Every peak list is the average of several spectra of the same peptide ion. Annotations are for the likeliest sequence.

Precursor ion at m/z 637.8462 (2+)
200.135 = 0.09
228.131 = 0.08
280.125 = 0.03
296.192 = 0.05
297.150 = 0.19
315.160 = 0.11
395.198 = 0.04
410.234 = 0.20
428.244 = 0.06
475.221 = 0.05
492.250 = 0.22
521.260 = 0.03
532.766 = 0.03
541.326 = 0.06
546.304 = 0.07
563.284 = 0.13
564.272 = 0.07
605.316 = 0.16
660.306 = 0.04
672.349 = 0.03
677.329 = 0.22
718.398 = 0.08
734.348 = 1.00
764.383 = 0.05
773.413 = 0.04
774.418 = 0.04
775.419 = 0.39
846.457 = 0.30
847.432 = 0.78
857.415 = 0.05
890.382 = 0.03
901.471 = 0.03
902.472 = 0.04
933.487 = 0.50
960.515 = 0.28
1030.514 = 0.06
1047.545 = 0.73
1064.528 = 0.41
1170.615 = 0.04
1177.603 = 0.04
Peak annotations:
395.198 → y3
492.250 → y4
563.284 → y5
677.329 → y6
734.348 → y7
847.432 → y8
960.515 → y9
1047.545 → y10
228.131 → b2
315.160 → b3
428.244 → b4
541.326 → b5
475.221 → y4-NH3
660.306 → y6-NH3
1030.514 → y10-NH3
297.150 → b3-H2O
410.234 → b4-H2O
200.135 → a2
What it could be:
- NISILGNAPYGR (0.99)
Calculated mass: 1273.6779 Da
Intensity explained: 63%
Residues the ladder does not order: N1-I2, Y10-R12

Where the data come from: The sample was prepared from Zea mays. Fragmentation: CID.